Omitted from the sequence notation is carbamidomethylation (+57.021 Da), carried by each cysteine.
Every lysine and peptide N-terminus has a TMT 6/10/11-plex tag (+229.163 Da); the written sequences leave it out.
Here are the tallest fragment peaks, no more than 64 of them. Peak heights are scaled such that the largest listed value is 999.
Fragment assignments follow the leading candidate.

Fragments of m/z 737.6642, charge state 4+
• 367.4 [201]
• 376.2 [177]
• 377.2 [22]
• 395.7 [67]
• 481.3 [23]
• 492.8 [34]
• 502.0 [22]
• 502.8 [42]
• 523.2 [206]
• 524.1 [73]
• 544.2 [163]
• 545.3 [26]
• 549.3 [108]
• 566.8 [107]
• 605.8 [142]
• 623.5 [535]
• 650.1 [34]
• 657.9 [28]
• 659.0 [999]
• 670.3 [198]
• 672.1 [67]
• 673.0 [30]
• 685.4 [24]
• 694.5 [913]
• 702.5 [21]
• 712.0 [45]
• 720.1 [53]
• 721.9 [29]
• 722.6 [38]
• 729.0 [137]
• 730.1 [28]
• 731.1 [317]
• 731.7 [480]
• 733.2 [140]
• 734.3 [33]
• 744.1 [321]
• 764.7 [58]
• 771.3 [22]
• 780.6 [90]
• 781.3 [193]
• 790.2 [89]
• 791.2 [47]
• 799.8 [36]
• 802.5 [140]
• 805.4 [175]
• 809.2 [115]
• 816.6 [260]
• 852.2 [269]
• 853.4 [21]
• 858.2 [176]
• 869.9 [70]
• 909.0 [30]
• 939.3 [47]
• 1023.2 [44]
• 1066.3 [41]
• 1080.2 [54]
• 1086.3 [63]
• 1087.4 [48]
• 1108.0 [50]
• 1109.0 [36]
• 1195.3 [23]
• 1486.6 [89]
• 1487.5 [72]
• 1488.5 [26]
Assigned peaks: 376.2 y1 +K, 523.2 y2 +F, 367.4 y4²⁺ +PL, 790.2 y5 +G, 395.7 y5²⁺, 731.7 y11²⁺, 781.3 y12²⁺ +V, 816.6 y13²⁺ +A, 852.2 y14²⁺ +A, 566.8 b7²⁺, 623.5 b8²⁺ +L, 659.0 b9²⁺ +A, 694.5 b10²⁺ +A, 1486.6 b11 +V, 744.1 b11²⁺, 1108.0 b18²⁺, 858.2 b5-NH3, 377.2 y1 13C, 524.1 y2 13C, 791.2 y5 13C, 1487.5 b11 13C
Interpretation: QEIFQEQLAAVPEFQGLGPLFK
Certainty: fairly high
Modifications: only the fixed ones
Chemical formula: C133[13C]8H217N29[15N]2O37
Calculated monoisotopic mass: 2946.6261 Da
Mass error: +0.5 ppm
Intensity explained: 65%
From protein: Coatomer subunit gamma-1 (Copg1, Q9QZE5)
Protein positions: 610-631
Residues the ladder does not order: Q1-Q7, P12-L17, P19-L20

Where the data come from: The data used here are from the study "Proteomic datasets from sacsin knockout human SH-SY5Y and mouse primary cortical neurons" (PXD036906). This sample is of Mus musculus origin. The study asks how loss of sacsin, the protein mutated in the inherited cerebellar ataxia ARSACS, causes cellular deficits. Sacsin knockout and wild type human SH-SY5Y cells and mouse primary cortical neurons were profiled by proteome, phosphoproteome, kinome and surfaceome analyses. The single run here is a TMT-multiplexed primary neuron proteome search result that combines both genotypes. Digest: trypsin. Fragmentation by CID. Fragments were measured at unit resolution, so match them within 0.5 m/z.